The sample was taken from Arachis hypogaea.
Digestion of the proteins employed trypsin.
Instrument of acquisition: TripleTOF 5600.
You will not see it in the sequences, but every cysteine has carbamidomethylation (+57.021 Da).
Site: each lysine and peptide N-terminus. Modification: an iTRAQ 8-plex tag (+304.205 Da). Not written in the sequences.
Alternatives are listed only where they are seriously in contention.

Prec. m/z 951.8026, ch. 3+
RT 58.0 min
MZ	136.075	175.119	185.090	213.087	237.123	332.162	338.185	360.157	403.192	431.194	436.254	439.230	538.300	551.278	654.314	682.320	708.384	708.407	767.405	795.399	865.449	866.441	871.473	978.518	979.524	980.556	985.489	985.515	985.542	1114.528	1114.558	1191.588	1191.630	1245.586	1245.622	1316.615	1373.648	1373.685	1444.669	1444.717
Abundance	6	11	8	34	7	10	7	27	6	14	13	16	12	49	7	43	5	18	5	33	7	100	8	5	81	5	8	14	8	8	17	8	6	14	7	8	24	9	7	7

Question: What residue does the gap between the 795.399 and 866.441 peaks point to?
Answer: Observed difference: 71.042. Matching residue: alanine (A). Residue mass: 71.037.

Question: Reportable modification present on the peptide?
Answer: No, none to report.

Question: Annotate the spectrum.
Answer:
- 175.12: y1
- 338.19: y2
- 439.23: y3
- 538.30: y4
- 708.41: y6
- 871.47: y7
- 985.52: y8
- 1114.56: y9
- 1245.59: y10
- 1316.62: y11
- 1373.65: y12
- 1444.67: y13
- 436.25: b1
- 551.28: b2
- 682.32: b3
- 795.40: b4
- 866.44: b5
- 979.52: b6
- 1191.59: b8
- 985.49: y18-H2O++
- 654.31: a3
- 767.41: a4
- 185.09: internal PD-CO
- 213.09: internal PD
- 360.16: internal DMI
- 431.19: internal DMIA
- 136.08: Imm-Y

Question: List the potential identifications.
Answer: MDMIAIPDFAAGAMENYGLVTYR
P(correct): 99%
Also possible: none found

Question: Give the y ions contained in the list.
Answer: y1, y2, y3, y4, y6, y7, y8, y9, y10, y11, y12 and y13.

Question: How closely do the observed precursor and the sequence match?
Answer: The error is +0.2 ppm, given a calculated m/z of 951.8024.

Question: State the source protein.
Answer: Aminopeptidase (Ahy_A08g038721, A0A445BU74), residues 260 to 282; it is shared, with other genes numbering 1.

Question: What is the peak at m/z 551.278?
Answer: What appears at m/z 551.278 is b2, namely the first 2 residues (MD), charge 1+.